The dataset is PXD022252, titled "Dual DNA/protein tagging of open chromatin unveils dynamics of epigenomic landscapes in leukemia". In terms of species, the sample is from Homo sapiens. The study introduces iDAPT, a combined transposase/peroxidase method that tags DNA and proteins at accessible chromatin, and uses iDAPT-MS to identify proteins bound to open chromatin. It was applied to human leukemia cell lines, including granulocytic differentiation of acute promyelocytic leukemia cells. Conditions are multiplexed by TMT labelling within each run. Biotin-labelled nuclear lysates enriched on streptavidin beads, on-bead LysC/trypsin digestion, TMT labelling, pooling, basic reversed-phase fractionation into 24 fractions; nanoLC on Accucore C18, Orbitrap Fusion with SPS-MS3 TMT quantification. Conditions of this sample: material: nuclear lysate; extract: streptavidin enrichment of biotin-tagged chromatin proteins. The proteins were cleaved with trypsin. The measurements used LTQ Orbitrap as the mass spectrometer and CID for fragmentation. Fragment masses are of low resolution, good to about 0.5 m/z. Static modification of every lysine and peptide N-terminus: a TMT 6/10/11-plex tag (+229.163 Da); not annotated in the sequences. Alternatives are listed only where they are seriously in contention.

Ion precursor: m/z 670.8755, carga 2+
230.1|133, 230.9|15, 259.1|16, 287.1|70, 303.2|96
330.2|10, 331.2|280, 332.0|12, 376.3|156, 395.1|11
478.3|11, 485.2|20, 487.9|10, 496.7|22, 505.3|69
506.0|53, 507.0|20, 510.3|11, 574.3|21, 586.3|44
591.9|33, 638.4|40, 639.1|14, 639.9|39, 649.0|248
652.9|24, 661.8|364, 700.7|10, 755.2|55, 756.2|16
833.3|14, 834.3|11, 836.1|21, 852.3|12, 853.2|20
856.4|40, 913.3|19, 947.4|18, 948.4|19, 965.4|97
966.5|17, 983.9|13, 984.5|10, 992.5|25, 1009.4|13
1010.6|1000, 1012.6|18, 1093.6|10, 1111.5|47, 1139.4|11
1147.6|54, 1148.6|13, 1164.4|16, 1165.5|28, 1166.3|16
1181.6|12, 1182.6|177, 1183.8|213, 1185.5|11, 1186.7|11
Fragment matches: 1010.6 y(7)+ | 661.8 prec-H2O++ | 331.2 b(1)+ | 376.3 y(1)+ | 965.4 b(7)+ | 303.2 a(1)+ | 505.3 y(2)+ | 506.0 y(7)++ | 586.3 b(4)+ | 856.4 y(5)+ | 992.5 y(7)-H2O+ | 496.7 y(7)-H2O++ | 966.5 b(7)+ iso1
Call: TPGTSYEK (prob. 98%)
Formula: C54[13C]8H99N11[15N]2O19 | Mass error: -1.8 ppm | Matched intensity: 58% | Bonds covered: 5 of 7 | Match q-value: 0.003 | Taxon: Homo sapiens